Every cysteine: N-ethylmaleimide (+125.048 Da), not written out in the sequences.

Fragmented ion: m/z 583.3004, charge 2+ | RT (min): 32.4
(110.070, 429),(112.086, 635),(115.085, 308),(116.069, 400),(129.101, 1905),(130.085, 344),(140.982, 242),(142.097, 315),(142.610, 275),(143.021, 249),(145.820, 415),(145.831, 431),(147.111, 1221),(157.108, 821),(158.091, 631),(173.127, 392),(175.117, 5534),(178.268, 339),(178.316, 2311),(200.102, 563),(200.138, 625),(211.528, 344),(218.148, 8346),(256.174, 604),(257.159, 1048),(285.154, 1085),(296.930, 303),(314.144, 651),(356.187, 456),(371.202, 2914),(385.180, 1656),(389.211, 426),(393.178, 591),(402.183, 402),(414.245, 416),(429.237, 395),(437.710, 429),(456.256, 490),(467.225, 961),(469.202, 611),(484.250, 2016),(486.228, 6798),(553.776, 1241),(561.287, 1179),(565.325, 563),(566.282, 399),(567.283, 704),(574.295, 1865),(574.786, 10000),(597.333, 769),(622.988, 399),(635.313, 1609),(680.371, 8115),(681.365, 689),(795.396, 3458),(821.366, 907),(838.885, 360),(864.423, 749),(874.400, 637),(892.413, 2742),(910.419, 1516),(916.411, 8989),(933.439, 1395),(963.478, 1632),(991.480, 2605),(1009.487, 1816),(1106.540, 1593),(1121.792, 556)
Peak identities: 112.086 is R-NH3 immonium; 157.108 is y1-H2O; 158.091 is y1-NH3; 175.117 is y1; 256.174 is b2; 257.159 is y2-NH3; 371.202 is b3; 402.183 is b7-H2O 2+; 429.237 is y4-NH3; 437.710 is b8-H2O 2+; 469.202 is b4-NH3; 486.228 is b4; 574.295 is p-H2O 2+; 574.786 is p-NH3 2+; 680.371 is y6; 795.396 is y7; 821.366 is b7; 864.423 is a8; 874.400 is b8-H2O; 892.413 is b8; 910.419 is y8; 963.478 is a9; 991.480 is b9; 1009.487 is y9
Interpretation: RVN(deam)DFSTAVR (0.99)
Modified residues: deamidation on N3; Chemical formula: C49H80N16O17; Calculated mass: 1164.5887 Da; Neutral mass: 1164.586 Da

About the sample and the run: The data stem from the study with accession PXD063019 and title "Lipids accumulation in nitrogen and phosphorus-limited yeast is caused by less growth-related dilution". The study covers Yarrowia lipolytica and Rhodotorula toruloides. Experimental condition: strain: IFO0880; material: cells; method: label-free data-dependent acquisition, Orbitrap Fusion Lumos. The peptides come from proteins digested with trypsin. The experiment used HCD for fragmentation.